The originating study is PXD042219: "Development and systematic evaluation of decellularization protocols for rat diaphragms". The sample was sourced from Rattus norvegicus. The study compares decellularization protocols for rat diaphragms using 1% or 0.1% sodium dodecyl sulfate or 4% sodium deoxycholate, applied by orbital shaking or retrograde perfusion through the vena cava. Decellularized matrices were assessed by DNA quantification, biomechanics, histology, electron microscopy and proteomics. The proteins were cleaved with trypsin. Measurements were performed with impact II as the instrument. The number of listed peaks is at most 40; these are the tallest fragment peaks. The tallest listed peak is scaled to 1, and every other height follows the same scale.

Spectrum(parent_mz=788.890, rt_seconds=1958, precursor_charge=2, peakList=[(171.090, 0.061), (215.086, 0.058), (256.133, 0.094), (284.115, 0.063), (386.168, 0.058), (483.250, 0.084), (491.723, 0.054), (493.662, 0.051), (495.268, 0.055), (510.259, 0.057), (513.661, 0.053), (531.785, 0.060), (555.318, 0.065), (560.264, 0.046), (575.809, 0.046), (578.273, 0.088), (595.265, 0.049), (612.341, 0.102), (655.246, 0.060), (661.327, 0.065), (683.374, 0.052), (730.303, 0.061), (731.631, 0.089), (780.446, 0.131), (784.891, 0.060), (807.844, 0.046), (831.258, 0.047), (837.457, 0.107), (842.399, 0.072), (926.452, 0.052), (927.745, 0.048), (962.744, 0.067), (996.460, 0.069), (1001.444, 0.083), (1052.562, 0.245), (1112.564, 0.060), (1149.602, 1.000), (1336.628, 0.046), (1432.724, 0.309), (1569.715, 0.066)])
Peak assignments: 555.32 y5 | 612.34 y6 | 683.37 y7 | 780.45 y8 | 837.46 y9 | 1052.56 y12 | 1149.60 y13 | 1432.72 y16
Peptide call: GSPGEPGSAGPAGPP(ox)GLR (0.35)
Observed mass: 1575.765 Da